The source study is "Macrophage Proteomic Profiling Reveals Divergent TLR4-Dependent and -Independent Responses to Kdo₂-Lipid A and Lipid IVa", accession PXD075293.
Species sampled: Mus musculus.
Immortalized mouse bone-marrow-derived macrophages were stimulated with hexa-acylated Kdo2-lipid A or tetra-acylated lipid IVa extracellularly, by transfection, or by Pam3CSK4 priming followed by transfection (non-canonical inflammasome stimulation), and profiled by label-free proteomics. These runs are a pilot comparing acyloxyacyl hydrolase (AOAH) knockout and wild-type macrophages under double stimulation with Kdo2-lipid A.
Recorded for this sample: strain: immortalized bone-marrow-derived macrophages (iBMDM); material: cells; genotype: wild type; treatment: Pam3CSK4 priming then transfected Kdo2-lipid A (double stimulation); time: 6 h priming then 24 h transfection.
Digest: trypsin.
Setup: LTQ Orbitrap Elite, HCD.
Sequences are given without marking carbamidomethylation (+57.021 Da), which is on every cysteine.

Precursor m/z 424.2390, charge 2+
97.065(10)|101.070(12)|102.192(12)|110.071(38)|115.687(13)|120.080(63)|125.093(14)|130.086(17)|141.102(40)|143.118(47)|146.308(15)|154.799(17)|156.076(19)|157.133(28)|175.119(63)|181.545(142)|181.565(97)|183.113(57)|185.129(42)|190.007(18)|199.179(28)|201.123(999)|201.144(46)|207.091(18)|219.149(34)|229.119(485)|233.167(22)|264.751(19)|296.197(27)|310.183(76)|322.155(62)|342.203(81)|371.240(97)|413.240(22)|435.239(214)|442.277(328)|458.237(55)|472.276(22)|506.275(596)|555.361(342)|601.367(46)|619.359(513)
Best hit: DLLALM(ox)R (prob. 95%)
Mods: oxidation on M6
Elemental formula: C36H66N10O11S
Calculated monoisotopic mass: 846.4633 Da
Backbone bonds with an ion: 5 of 6
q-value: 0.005
Source protein: Neutrophil cytosol factor 4 (Ncf4, P97369)
Protein positions: 269-275
Organism: Mus musculus
Precursor neutral mass: 846.463 Da
Residues the ladder does not order: D1-L2
Labelled peaks:
m/z 175.119: y1
m/z 322.155: y2
m/z 435.239: y3
m/z 506.275: y4
m/z 619.359: y5
m/z 310.183: y5^2
m/z 229.119: b2
m/z 342.203: b3
m/z 413.240: b4
m/z 371.240: y3-64
m/z 442.277: y4-64
m/z 555.361: y5-64
m/z 201.123: a2
m/z 157.133: int(LA-28)
m/z 185.129: int(LA)